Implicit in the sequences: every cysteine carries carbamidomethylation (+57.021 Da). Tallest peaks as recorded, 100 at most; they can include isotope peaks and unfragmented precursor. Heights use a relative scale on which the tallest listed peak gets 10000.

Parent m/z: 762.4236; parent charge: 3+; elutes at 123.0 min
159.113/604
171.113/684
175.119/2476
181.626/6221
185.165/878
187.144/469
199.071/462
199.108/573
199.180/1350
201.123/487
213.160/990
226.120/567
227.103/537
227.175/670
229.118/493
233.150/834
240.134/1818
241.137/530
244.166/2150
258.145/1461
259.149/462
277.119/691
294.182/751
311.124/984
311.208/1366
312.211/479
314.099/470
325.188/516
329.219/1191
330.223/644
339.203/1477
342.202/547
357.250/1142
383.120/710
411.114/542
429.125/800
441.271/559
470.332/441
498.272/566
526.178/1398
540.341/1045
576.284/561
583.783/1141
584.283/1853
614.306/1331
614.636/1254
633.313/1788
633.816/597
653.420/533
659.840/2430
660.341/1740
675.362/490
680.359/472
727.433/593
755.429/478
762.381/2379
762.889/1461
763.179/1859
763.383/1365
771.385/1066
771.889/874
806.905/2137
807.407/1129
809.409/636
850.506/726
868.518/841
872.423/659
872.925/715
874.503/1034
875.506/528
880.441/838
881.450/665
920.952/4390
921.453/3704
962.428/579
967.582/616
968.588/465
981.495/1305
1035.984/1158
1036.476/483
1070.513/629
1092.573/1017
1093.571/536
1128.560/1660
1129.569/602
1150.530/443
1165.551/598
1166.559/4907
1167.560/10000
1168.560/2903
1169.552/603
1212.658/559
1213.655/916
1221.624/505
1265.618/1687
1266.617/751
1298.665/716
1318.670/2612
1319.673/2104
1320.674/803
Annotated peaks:
1318.67  y11
659.84  y11++
244.17  y2
1319.67  y11 iso1
660.34  y11++ iso1
357.25  y3
540.34  b5
874.50  y7
1092.57  y9
213.16  b2
185.17  a2
868.52  b8
1320.67  y11 iso2
850.51  b8-H2O
967.58  b9
727.43  y6
1093.57  y9 iso1
653.42  b6
875.51  y7 iso1
1221.62  y10
968.59  b9 iso1
470.33  y4
Hits:
* VLVDILSQVPESMFQEILPK | 99%
Molecular formula: C105H173N23O31S | Error: +4.4 ppm | Share of listed intensity explained: 19% | Backbone bonds with an ion: 12 of 19 | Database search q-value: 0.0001 | Organism: Cricetulus griseus | Observed mass: 2284.249 Da | Order not fixed by the main ion series: V1-L2, V3-I5, S7-Q8, S12-M13, Q15-E16, P19-K20
Further peaks fit a co-eluting peptide: ESDDPMAYIHFTAEGEVTFK (3+, m/z 763.01): y2 294.18, y6 680.36, y7 809.41, y8 880.44, y9 981.50, y10 1128.56, y11 1265.62

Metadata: The sample comes from Cricetulus griseus. Sample details: strain: CHO-K1GS (non-antibody producing); material: cell pellet; medium: CD FortiCHO with 4 mM L-glutamine; treatment: cycloheximide before harvest; dose: 100 µg/ml for 5 min; time: 96 h (exponential phase). Digestion enzyme: trypsin. Setup: Orbitrap Eclipse, HCD.